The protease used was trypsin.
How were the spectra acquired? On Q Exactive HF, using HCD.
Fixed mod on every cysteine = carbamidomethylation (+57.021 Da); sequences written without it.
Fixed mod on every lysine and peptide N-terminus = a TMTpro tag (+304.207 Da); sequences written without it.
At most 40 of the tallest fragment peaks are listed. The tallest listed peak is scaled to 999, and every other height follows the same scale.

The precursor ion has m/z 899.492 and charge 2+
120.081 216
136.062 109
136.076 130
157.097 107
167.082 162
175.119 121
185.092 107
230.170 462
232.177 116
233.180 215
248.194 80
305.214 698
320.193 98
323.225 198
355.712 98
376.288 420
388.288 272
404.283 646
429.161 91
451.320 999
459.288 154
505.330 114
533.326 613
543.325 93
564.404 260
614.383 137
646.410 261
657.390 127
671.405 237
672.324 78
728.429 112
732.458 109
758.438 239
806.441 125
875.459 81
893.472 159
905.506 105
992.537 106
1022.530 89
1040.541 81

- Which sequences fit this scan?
  VELCSFSGYK, probability 0.99

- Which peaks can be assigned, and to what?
  immonium F = 120.081, immonium Y = 136.076, tag ion = 305.214, a1+ = 376.288, b1+ = 404.283, y1+ = 451.320, a2+ = 505.330, b2+ = 533.326, y2+ = 614.383, b3+ = 646.410, y3+ = 671.405, y4+ = 758.438, b4+ = 806.441, b5-H2O+ = 875.459, b5+ = 893.472, y5+ = 905.506, y6+ = 992.537, b6-H2O+ = 1022.530, b6+ = 1040.541

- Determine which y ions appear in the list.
  y1, y2, y3, y4, y5 and y6.